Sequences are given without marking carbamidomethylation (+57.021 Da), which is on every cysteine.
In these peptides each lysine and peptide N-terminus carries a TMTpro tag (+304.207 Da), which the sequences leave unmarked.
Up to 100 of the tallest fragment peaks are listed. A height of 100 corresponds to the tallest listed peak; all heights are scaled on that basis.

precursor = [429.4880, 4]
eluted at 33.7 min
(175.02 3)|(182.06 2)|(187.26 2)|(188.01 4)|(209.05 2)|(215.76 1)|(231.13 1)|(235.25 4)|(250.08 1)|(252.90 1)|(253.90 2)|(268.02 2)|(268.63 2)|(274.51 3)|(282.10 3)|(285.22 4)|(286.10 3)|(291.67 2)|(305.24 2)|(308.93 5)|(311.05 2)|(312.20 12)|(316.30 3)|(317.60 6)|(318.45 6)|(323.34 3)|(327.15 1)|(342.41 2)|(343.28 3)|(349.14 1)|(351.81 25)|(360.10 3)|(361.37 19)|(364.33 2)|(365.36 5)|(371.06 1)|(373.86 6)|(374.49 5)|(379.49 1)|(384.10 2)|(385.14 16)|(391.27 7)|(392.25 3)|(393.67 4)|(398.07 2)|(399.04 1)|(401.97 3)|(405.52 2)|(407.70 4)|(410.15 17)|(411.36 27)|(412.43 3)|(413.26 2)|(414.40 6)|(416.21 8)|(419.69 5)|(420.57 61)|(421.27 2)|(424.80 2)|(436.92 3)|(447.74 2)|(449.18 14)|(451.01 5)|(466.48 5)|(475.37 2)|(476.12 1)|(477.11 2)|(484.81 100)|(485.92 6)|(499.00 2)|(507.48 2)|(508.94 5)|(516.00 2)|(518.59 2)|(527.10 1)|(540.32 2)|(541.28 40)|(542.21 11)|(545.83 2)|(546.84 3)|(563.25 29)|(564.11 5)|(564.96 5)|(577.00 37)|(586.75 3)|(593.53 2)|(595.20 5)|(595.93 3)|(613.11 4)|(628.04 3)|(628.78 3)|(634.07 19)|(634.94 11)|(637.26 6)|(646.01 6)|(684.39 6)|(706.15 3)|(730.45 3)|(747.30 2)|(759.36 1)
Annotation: 175.02 is y1+ +R, 312.20 is y2+ +H, 684.39 is y6+, 411.36 is y7++ +H, 484.81 is y8++ +F, 541.28 is y9++ +L, 361.37 is y9+++, 577.00 is y10++ +A, 385.14 is y10+++, 634.07 is y11++ +N, 449.18 is b2+ +SG, 563.25 is b3+ +N, 421.27 is a2+, 564.11 is b3+ isotope
Proposed sequence: SGNALFHASTLHR - 99%
Modifications: only the fixed ones
Calculated mass: 1713.9235 Da
Precursor error: -0.4 ppm
Intensity explained: 47%
From protein: Eukaryotic translation initiation factor 3 subunit A (Eif3a, P23116)
Species: Mus musculus
Precursor neutral mass: 1713.923 Da
Order not shown by the fragments: S1-G2, A8-L11

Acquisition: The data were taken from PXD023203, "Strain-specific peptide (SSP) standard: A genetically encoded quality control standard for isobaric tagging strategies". Organism: Mus musculus. Mouse liver proteins digested with trypsin, peptides labelled with TMTpro 16-plex, pooled 1:1 across channels, C18 SPE; Orbitrap Eclipse LC-MS with hrMS2, SPS-MS3 or RTS-MS3 acquisition, with or without FAIMS. The sample: material: liver; mixed channels: liver from 8 mouse strains (129S1/SvImJ, A/J, C57BL/6J, CAST/EiJ, NOD/ShiLtJ, NZO/HlLtJ, PWK/PhJ, WSB/EiJ). The protein sample was treated with trypsin for digestion. The instrument was Orbitrap Eclipse, and the fragmentation method was CID. The fragment scans are low resolution (about ±0.5 m/z).